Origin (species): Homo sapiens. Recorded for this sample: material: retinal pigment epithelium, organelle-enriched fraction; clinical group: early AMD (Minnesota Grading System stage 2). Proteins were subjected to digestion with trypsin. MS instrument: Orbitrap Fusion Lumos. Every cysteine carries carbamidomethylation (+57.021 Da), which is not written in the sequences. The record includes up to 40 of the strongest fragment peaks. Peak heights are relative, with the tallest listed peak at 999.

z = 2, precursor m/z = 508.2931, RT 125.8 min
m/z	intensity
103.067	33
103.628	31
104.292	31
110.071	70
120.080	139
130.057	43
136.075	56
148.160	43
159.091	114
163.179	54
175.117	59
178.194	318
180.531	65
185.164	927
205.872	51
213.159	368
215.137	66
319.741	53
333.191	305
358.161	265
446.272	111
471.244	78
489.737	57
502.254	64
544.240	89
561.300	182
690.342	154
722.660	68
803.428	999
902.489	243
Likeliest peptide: IVIEDLWK
Probability: 0.99
PTMs: none | Elemental formula: C49H78N10O13 | Explained intensity: 75% | Cleavages seen: 6 of 7 | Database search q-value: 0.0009 | Source protein: MICOS complex subunit MIC26 (APOO, Q9BUR5) | Protein's organism: Homo sapiens | Cleavage: one end was not made by the enzyme | Residues whose order the peaks leave open: W7-K8
Explained peaks: 159.091 immonium W, 185.164 a2, 213.159 b2, 333.191 y2, 358.161 int(IED), 446.272 y3, 471.244 int(IEDL), 544.240 int(EDLW), 561.300 y4, 690.342 y5, 803.428 y6, 902.489 y7